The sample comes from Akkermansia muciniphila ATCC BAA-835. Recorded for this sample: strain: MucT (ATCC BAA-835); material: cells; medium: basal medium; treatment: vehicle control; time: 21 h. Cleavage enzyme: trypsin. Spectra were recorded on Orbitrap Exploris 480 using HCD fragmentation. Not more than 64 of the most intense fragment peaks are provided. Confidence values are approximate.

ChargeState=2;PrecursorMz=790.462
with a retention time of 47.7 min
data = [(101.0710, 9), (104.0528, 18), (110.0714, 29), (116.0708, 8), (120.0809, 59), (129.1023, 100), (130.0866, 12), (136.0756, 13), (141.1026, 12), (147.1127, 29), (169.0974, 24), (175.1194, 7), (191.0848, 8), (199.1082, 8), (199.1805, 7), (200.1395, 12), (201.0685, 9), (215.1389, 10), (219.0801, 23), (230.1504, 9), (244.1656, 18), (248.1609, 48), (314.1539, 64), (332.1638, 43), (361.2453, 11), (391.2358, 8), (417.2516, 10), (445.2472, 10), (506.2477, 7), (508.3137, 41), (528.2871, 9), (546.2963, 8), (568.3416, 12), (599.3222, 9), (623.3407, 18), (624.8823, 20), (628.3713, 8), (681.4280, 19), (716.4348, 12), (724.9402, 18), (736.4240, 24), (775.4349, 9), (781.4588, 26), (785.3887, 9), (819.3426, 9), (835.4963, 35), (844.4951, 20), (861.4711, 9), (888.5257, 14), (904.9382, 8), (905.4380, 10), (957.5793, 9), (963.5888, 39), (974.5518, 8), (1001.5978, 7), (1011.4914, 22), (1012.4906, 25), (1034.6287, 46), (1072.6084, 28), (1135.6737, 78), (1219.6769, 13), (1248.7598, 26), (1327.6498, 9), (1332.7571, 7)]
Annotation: 147.1127 -> y(1) +K | 248.1609 -> y(2) +T | 361.2453 -> y(3) +L | 508.3137 -> y(4) +F | 623.3407 -> y(5) +D | 736.4240 -> y(6) +L | 835.4963 -> y(7) +V | 963.5888 -> y(8) +K | 1034.6287 -> y(9) +A | 1135.6737 -> y(10) +T | 568.3416 -> y(10)²⁺ | 1248.7598 -> y(11) +L | 624.8823 -> y(11)²⁺ | 681.4280 -> y(12)²⁺ +L | 724.9402 -> y(13)²⁺ +S | 219.0801 -> b(2) +MS | 332.1638 -> b(3) +L | 445.2472 -> b(4) +L | 546.2963 -> b(5) +T | 844.4951 -> b(8) +AKV | 957.5793 -> b(9) +L | 1072.6084 -> b(10) +D | 1219.6769 -> b(11) +F | 1332.7571 -> b(12) +L | 129.1023 -> y(1)-H2O | 130.0866 -> y(1)-NH3 | 230.1504 -> y(2)-H2O | 201.0685 -> b(2)-H2O | 314.1539 -> b(3)-H2O | 528.2871 -> b(5)-H2O | 599.3222 -> b(6)-H2O | 191.0848 -> a(2) | 417.2516 -> a(4) | 781.4588 -> parent-H2O²⁺ | 200.1395 -> int AK | 215.1389 -> int LT | 104.0528 -> M immonium | 120.0809 -> F immonium
Best hit: MSLLTAKVLDFLTK
Est. probability: 0.99
Molecular formula: C73H126N16O20S; Cleavages seen: 13 of 13; Source protein: Trigger factor (tig, B2UQZ3); Location: 414-427; Species: Akkermansia muciniphila; Measured neutral mass: 1578.909 Da
Probably co-isolated: KNIFDTDAFAKYAADHQFVLLELDFPK, charge 4, m/z 789.90; its peaks: 244.1656 -> y(2) | 391.2358 -> y(3) | 861.4711 -> y(7) | 905.4380 -> b(8) | 974.5518 -> y(8)